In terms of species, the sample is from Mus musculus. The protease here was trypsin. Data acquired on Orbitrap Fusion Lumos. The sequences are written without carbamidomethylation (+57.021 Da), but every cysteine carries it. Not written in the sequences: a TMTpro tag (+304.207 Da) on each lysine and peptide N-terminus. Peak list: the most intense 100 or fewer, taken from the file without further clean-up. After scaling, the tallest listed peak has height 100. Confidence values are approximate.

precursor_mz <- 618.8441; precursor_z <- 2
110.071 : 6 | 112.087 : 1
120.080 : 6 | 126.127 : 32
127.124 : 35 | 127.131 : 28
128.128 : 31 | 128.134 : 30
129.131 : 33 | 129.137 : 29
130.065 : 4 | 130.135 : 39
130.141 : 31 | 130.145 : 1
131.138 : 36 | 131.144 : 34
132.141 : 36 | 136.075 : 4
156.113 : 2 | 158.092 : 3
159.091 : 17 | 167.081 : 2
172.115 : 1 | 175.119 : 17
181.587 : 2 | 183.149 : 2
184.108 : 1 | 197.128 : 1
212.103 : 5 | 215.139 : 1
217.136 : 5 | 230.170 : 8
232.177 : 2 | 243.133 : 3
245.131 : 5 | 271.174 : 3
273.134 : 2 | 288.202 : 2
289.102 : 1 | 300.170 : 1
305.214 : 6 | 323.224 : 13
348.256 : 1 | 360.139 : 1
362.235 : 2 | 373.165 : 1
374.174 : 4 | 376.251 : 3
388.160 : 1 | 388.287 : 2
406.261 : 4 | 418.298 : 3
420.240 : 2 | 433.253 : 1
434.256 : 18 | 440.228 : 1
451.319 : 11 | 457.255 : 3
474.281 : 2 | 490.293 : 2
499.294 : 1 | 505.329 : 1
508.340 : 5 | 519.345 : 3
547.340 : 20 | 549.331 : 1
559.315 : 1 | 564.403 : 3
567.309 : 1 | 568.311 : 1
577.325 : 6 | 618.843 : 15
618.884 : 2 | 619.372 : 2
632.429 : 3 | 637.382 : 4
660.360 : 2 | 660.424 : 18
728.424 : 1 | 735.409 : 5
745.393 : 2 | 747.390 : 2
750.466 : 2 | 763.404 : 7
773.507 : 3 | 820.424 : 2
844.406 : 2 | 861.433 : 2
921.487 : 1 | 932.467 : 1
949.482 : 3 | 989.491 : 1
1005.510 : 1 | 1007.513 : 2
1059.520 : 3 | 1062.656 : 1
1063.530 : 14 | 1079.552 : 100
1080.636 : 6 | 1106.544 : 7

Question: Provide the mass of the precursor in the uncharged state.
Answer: Using (m/z − 1.00728) × 2, the mass is 1235.674 Da.

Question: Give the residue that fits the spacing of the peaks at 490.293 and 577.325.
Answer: The peaks are 87.032 apart, matching serine (S) with residue mass 87.032.

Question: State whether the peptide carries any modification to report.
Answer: No modification to report.

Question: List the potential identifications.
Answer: ANSWWLR
How sure: confident, 99%
Alternative assignments: none found

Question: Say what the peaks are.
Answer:
ion	m/z
immonium R-NH3	112.087
reporter	126.127
reporter	127.124
reporter	127.131
reporter	128.128
reporter	128.134
reporter	129.131
reporter	129.137
reporter	130.135
reporter	130.141
reporter	130.145
reporter	131.138
reporter	131.144
reporter	132.141
y1-NH3	158.092
immonium W	159.091
y1	175.119
y2-NH3	271.174
y2	288.202
tag ion	305.214
a1	348.256
b1	376.251
y3-NH3	457.255
y3	474.281
b2	490.293
a3	549.331
b3-H2O	559.315
b3	577.325
p++	618.843
y4	660.360
a4	735.409
b4-H2O	745.393
y5	747.390
b4	763.404
y6-NH3	844.406
y6	861.433
a5	921.487
b5	949.482